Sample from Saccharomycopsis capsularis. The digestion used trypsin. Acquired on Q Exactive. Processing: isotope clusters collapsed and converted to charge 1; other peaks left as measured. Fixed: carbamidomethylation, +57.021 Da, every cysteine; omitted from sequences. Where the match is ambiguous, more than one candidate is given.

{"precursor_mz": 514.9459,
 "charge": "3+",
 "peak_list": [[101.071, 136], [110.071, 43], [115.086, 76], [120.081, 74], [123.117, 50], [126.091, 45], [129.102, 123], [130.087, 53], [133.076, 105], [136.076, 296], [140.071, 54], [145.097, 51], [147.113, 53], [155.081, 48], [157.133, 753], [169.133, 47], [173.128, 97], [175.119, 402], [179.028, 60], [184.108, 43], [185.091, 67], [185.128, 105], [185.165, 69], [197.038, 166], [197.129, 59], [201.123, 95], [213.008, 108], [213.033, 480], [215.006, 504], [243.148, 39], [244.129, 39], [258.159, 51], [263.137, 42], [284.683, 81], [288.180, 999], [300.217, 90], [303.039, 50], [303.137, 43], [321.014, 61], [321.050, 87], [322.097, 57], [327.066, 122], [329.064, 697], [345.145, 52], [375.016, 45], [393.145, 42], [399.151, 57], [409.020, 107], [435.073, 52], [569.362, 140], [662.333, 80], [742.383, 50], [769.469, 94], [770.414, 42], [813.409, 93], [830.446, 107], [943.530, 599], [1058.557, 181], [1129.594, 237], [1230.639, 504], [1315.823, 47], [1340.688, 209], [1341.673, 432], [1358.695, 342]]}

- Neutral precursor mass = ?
  In daltons, 1541.816, from (m/z − 1.00728) × 3.

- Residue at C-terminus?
  That is arginine (R).

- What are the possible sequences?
  AIQTAN(+0.98)LALERADR (0.98)

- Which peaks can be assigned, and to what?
  y1 = 175.119, y7 = 830.446, y8 = 943.530, y9 = 1058.557, y10 = 1129.594, y11 = 1230.639, y12 = 1358.695, b2 = 185.128, y6-NH3 = 742.383, y12-H2O = 1340.688, y12-NH3 = 1341.673, a2 = 157.133, immonium Q = 101.071

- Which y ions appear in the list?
  y1, y7, y8, y9, y10, y11 and y12.

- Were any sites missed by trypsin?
  Cleavage was missed after R11, for a total of 1.

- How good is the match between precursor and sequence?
  Against the calculated m/z of 514.9460, the error is -0.2 ppm.

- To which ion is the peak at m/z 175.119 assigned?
  The m/z 175.119 peak is y1, meaning the last residue (R), charge 1+.